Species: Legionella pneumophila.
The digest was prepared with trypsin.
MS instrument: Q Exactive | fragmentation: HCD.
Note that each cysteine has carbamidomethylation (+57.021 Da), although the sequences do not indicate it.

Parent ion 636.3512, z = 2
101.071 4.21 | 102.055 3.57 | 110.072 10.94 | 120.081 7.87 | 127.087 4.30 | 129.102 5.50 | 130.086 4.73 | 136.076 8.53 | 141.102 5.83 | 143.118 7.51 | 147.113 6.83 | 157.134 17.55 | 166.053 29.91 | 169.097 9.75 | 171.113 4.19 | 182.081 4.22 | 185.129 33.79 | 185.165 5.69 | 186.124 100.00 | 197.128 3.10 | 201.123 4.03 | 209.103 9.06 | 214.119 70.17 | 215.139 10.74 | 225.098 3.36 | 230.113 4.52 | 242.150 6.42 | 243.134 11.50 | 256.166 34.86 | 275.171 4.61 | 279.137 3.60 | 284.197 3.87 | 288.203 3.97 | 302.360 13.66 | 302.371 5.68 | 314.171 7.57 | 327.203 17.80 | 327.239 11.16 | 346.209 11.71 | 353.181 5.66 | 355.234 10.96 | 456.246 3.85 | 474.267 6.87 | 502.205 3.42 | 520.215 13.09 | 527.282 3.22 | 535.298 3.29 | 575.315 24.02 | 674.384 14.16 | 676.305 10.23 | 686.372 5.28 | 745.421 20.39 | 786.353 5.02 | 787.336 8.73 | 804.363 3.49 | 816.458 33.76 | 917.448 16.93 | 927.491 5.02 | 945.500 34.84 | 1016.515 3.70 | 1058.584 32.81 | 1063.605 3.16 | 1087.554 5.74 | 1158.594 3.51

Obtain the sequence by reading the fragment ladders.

With m/z 636.3512 and charge 2+, the precursor has a neutral mass of 1270.688 Da.

y-ion series, C-terminus onward, starting at 19.018 (water plus a proton):
y1 147.113: +128.095 = K
y2 275.171: +128.058 = Q
y3 346.209: +71.038 = A
y4 474.267: +128.058 = Q
y5 575.315: +101.048 = T
y6 674.384: +99.069 = V
y7 745.421: +71.037 = A
y8 816.458: +71.037 = A
y9 945.500: +129.042 = E
y10 1058.584: +113.084 = L/I
Subtracting the last y ion from MH+: 213.11 = a gap that could be G + R, or N + V

b series read N-terminus first; origin at a proton (1.007):
b2 214.119: +213.112 = a gap that could be G + R, or N + V
b3 327.203: +113.084 = L/I
b4 456.246: +129.043 = E
b5 527.282: +71.036 = A

What the steps support is (213.112 Da)LEAAVTQAQK; they leave the rest open. L stands for leucine or isoleucine, which have the same mass.

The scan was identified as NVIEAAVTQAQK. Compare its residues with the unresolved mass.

The gap of 213.112 is NV, calculated 213.111.
Calculated mass 1270.688 Da; observed 1270.688 Da.

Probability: 99%
Peak assignments:
ion	m/z
Imm-Q	101.071
Imm-E	102.055
y1-H2O	129.102
y1-NH3	130.086
int(AV-CO)	143.118
y1	147.113
int(AV)	171.113
a2	186.124
int(VT)	201.123
b2	214.119
int(IE-CO)	215.139
int(TQ)	230.113
int(AAV)	242.150
int(IE)	243.134
y2	275.171
int(IEA)	314.171
b3	327.203
y3	346.209
b4	456.246
y4	474.267
b5	527.282
y5	575.315
y6	674.384
y7	745.421
y8	816.458
y9-H2O	927.491
y9	945.500
y10	1058.584